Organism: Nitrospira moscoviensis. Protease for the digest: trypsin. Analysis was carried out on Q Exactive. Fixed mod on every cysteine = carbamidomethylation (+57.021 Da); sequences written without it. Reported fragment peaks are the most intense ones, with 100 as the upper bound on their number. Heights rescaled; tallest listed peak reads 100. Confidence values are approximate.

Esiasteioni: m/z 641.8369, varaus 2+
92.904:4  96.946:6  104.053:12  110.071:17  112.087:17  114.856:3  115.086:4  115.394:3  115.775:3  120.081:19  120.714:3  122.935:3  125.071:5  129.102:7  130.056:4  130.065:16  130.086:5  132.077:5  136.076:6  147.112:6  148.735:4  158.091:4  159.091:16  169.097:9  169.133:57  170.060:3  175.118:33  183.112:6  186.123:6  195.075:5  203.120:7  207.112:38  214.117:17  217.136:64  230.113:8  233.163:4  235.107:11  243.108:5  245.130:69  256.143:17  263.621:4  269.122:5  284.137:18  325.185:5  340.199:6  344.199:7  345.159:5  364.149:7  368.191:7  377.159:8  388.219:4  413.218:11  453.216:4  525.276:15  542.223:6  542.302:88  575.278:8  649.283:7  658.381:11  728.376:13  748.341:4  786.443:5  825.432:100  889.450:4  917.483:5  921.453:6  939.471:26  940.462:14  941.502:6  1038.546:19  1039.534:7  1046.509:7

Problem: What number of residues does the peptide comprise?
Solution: 11 residues.

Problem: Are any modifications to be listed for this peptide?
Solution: No, nothing to report.

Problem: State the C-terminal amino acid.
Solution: R, that is, arginine.

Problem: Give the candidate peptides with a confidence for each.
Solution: LMVNPWPGNVR [near certain]

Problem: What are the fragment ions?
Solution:
mz,ion
104.053,immonium M
112.087,immonium R-NH3
158.091,y1-NH3
159.091,immonium W
175.118,y1
186.123,VN-CO internal
214.117,VN internal
217.136,a2
245.130,b2
256.143,PW-CO internal
269.122,PGN internal
284.137,PW internal
344.199,b3
345.159,MVN internal
368.191,PGNV internal
413.218,y7++
525.276,y5-NH3
542.302,y5
728.376,y6
825.432,y7
939.471,y8
1038.546,y9
Probable second peptide in the scan: SFEMQEALAVR (2+, m/z 640.82): b2 235.107, b3 364.149, y6 658.381, y7 786.443, y8 917.483